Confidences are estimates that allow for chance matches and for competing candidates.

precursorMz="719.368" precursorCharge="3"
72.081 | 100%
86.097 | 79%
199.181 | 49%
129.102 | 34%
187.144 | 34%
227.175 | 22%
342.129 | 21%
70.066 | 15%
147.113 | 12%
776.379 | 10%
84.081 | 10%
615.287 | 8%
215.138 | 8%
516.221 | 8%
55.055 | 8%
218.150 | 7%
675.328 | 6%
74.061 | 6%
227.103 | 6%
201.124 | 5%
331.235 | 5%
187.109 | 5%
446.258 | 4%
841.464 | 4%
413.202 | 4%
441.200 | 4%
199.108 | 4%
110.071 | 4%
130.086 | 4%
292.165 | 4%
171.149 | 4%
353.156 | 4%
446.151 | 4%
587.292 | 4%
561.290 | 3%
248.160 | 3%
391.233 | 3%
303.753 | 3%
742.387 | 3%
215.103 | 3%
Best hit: IIASGHYVPEDVVTNDDLAK
ID confidence: 99%
Theoretical neutral mass: 2155.0797 Da
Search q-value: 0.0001
Precursor neutral mass: 2155.082 Da
Annotated peaks:
imm. V 72.081
imm. L/I 86.097
a2 199.181
y1-H2O 129.102
b2 227.175
internal PED 342.129
imm. P 70.066
y1 147.113
y7 776.379
imm. K-NH3 84.081
y2 218.150
y6 675.328
y1²⁺ 74.061
internal PE 227.103
y2-NH3 201.124
y3 331.235
internal DV-CO 187.109
y4 446.258
b8 841.464
internal VPED 441.200
internal PE-CO 199.108
imm. H 110.071
y1-NH3 130.086
internal ASGH 353.156
internal TNDD 446.151
y5 561.290
b7 742.387
internal DV 215.103

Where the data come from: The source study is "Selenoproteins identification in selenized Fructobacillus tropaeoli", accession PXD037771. The biological source of the sample is Fructobacillus tropaeoli. Sample details: strain: CRL 2034; material: cell-free extract; medium: MRSf; time: 24 h growth; extract: size-exclusion chromatography selenium peak fraction, trypsin digest. The digestion used trypsin. The mass spectrometer used was Q Exactive HF, with HCD as the fragmentation method.